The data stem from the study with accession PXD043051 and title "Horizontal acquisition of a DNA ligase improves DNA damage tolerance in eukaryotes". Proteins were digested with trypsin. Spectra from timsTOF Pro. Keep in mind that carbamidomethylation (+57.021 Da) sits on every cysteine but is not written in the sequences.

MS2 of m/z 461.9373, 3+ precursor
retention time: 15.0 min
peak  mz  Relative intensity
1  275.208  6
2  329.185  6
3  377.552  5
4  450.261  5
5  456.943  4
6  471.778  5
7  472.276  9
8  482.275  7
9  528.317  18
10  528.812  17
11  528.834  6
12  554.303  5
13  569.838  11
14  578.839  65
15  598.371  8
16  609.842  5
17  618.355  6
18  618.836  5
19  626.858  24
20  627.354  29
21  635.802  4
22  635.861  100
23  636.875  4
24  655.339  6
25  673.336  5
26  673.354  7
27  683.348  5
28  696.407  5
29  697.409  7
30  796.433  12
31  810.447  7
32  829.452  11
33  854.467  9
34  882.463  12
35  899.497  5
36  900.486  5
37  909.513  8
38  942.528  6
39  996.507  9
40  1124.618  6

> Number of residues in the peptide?
A total of 12 residues.

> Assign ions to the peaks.
m/z 275.208: y(2)+
m/z 329.185: b(3)+
m/z 471.778: y(8)++
m/z 482.275: b(9)-NH3++
m/z 528.317: y(9)++
m/z 569.838: y(10)-H2O++
m/z 578.839: y(10)++
m/z 626.858: y(11)-H2O++
m/z 627.354: y(11)-NH3++
m/z 635.861: y(11)++
m/z 655.339: y(6)-H2O+
m/z 673.354: y(6)+
m/z 829.452: y(7)+
m/z 942.528: y(8)+

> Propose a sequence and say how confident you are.
INTLIRPDGEKK (prob. 99%)

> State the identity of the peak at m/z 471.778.
The ion at m/z 471.778 is y(8)++, corresponding to the last 8 residues (IRPDGEKK), charge 2+.

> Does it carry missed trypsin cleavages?
No cut occurred after K11, so the count is 1.

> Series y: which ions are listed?
y2, y6, y7, y8, y9, y10 and y11.